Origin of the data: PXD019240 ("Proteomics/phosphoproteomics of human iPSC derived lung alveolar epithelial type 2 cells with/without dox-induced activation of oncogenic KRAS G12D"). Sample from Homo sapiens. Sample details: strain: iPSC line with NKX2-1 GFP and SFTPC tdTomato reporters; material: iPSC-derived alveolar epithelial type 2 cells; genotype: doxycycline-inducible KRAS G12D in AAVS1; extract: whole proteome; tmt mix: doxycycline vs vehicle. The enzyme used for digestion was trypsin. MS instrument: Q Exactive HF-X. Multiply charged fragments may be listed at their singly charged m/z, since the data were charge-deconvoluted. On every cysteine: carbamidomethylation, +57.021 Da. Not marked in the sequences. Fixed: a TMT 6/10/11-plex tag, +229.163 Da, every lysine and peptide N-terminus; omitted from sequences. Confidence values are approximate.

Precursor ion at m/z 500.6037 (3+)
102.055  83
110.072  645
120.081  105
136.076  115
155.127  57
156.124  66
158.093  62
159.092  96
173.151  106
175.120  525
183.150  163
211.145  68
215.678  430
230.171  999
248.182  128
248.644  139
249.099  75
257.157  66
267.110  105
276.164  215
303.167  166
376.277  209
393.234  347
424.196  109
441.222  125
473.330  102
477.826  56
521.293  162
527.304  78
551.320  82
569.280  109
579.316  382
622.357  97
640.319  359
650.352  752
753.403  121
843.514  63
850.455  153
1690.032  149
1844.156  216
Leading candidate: YWAPLAQHER (firm)
Mods: only the fixed ones
Chemical formula: C67[13C]4H103N18[15N]O17
Bonds covered: 8 of 9
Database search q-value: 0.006
From protein: Catenin delta-1 (CTNND1, O60716)
Residues: 335-344
Precursor neutral mass: 1498.789 Da
Ion assignments: 230.171 (cleaved tag) | 650.352 (b3) | 110.072 (imm(H)) | 175.120 (y1) | 579.316 (b2) | 640.319 (y5) | 393.234 (b1) | 183.150 (internal PL-CO) | 850.455 (y7) | 441.222 (y3) | 753.403 (y6) | 136.076 (imm(Y)) | 424.196 (y3-NH3) | 569.280 (y4) | 267.110 (internal HE) | 622.357 (a3) | 159.092 (imm(W)) | 102.055 (imm(E)) | 551.320 (a2) | 249.099 (internal HE-H2O) | 211.145 (internal PL) | 158.093 (y1-NH3)